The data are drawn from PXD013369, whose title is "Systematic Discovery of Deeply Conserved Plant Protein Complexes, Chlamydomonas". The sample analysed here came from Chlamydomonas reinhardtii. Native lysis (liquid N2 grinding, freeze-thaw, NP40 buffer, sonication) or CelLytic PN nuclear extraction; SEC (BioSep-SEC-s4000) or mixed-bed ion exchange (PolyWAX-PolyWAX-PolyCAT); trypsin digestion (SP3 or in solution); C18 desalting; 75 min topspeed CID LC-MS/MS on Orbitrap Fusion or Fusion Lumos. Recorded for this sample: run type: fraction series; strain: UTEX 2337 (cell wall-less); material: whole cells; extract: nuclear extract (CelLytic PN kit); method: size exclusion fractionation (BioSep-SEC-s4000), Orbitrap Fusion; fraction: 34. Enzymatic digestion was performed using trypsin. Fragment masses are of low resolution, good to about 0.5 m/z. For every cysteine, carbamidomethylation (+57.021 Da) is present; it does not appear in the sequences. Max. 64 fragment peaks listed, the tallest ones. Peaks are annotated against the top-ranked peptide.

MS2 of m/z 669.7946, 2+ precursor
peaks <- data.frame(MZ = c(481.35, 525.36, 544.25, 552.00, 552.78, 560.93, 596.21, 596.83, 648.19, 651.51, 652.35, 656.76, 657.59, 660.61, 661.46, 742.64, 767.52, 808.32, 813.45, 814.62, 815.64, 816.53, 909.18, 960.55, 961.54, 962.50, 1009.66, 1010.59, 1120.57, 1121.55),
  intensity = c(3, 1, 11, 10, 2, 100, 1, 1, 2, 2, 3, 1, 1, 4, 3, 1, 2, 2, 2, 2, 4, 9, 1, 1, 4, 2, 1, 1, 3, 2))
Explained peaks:
1120.57 → y9
560.93 → y9 2+
552.00 → y9-H2O 2+
660.61 → prec-H2O 2+
1121.55 → y9 M+1
Sequences that fit:
* FAPNTCWSAER	99%
Mods: only the fixed ones; Elemental formula: C58H83N17O18S; Calculated monoisotopic mass: 1337.5823 Da; Precursor mass error: -5.7 ppm; Share of listed intensity explained: 65%; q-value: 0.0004; Organism: Chlamydomonas reinhardtii; Stretches of unproven order: F1-A2, P3-R11